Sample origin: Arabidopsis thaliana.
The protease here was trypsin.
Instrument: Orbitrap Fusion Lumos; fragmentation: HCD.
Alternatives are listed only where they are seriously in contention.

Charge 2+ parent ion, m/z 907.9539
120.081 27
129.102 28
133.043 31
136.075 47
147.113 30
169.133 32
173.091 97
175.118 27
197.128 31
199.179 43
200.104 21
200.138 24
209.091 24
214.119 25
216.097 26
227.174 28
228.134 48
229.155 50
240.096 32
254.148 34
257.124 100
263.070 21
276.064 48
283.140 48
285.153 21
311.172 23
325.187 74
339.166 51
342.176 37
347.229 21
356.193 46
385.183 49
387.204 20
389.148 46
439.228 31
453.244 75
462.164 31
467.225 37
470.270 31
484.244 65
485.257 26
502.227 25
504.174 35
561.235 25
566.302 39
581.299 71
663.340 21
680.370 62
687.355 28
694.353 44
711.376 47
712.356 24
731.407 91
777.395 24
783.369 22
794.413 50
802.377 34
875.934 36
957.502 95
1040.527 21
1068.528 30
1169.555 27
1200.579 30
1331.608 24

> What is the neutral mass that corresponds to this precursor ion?
1813.893 Da, calculated as (m/z − 1.00728) × 2.

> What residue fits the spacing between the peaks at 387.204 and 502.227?
Observed 115.023, residue mass 115.027, matched to aspartate (D).

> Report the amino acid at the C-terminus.
Residue: lysine (K).

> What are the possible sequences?
  LLC[+57.0215]DLDQPEPTWTVK (very strong, 99%)

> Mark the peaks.
y1-18 at 129.102 | immonium C(cam) at 133.043 | y1 at 147.113 | a2 at 199.179 | b2 at 227.174 | y2-17 at 229.155 | y3 at 347.229 | b3 at 387.204 | b4 at 502.227 | y6 at 731.407 | y8 at 957.502 | y9-17 at 1068.528 | y10 at 1200.579

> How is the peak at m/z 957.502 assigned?
The identity of the m/z 957.502 peak is y8: the last 8 residues (PEPTWTVK), charge 1+.

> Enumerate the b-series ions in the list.
b2, b3 and b4.

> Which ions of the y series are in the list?
y1, y3, y6, y8 and y10.

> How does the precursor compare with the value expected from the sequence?
The expected m/z is 907.9533, making the error +0.7 ppm.